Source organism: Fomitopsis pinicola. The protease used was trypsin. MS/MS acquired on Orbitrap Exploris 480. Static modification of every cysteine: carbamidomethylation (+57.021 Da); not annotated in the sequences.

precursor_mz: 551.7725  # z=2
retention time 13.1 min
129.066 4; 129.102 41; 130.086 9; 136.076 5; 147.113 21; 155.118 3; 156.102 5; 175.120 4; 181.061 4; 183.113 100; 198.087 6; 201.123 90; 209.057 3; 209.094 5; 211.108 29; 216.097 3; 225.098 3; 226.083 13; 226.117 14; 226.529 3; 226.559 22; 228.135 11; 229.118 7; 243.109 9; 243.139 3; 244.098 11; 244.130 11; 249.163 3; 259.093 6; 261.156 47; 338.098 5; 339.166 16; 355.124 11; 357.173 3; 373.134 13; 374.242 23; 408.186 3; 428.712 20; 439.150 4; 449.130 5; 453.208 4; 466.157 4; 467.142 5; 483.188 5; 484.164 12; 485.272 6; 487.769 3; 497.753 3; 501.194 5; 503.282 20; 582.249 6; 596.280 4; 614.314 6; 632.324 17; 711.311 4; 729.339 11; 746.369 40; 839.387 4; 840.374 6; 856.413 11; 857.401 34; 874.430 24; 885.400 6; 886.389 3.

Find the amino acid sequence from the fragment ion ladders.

With m/z 551.7725 and charge 2+, the precursor has a neutral mass of 1101.530 Da.

y series | from C-terminus | start H2O + H+ (19.018):
y1 147.113: +128.095 = K
y2 261.156: +114.043 = N
y3 374.242: +113.086 = L/I
y4 503.282: +129.040 = E
y5 632.324: +129.042 = E
y6 746.369: +114.045 = N
y7 874.430: +128.061 = Q
Intact peptide (MH+) less the final y ion: 228.11 = a gap that may be D + L/I, or E + V, or M + P (this step gives no order)

Start at 1.007 (a proton) and follow the b series from the N-terminus:
b2 229.118: +228.111 = a gap that may be D + L/I, or E + V, or M + P (this step gives no order)
b3 357.173: +128.055 = Q

These singly charged ions give only part of the sequence: <228.111>QNEELNK. Each L may be isoleucine.

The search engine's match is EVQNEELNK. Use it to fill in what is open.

Gap 228.111 -> EV (228.111)
Whole peptide: calculated 1101.530 Da, measured 1101.530.

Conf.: high
Marked peaks:
y1-H2O 129.10
y1-NH3 130.09
y1 147.11
a2 201.12
b2-H2O 211.11
int. VQ 228.14
b2 229.12
int. QN 243.11
y4-H2O++ 243.14
y2-NH3 244.13
int. EE 259.09
y2 261.16
b3-H2O 339.17
int. NEE-H2O 355.12
b3 357.17
int. NEE 373.13
y3 374.24
y7-H2O++ 428.71
b4-H2O 453.21
y4-H2O 485.27
int. QNEE 501.19
y4 503.28
b5-H2O 582.25
y5-H2O 614.31
y5 632.32
y6-NH3 729.34
y6 746.37
y7-H2O 856.41
y7-NH3 857.40
y7 874.43